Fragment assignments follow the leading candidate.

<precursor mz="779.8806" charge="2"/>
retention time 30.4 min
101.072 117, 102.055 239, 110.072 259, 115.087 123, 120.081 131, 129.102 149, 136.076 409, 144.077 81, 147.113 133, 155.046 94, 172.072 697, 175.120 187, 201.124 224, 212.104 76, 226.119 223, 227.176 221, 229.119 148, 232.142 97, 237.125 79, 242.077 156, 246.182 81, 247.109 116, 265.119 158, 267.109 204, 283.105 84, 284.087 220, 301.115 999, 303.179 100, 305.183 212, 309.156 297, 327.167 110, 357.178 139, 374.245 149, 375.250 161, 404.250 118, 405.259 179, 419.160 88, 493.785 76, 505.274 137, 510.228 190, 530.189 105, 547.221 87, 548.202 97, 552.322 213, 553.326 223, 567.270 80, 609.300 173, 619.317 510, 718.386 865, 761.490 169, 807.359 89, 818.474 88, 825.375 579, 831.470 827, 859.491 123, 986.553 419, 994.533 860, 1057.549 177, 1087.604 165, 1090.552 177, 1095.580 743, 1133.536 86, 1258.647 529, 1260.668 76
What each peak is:
102.055,immonium E
136.076,immonium Y
144.077,a_2
155.046,b_2-NH3
172.072,b_2
175.120,y_1
232.142,y_2
237.125,internal YT-CO
247.109,internal YT-H2O
265.119,internal YT
283.105,b_3-H2O
284.087,b_3-NH3
301.115,b_3
303.179,y_3
505.274,y_5
547.221,b_5-H2O
548.202,b_5-NH3
619.317,y_6
718.386,y_7
831.470,y_8
994.533,y_9
1095.580,y_10
1258.647,y_11
Peptide: NGEYTYIVNTTAGR
Reliability: 99%
PTMs: none
Formula: C67H103N19O24
Calculated monoisotopic mass: 1557.7423 Da
Precursor mass error: +2.8 ppm
Share of listed intensity explained: 54%
Backbone bonds with an ion: 11 of 13
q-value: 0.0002
Measured neutral mass: 1557.747 Da
Likely interfering peptide: HESGVVTDPQTVTPATTLQEVK/3 at m/z 779.74, with y_1 147.113, y_2 246.182, b_2 267.109, b_5 510.228, b_6 609.300, b_8 825.375, y_9 986.553, y_10 1087.604

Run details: Digestion enzyme: trypsin. Tandem mass spectra were obtained on Q Exactive.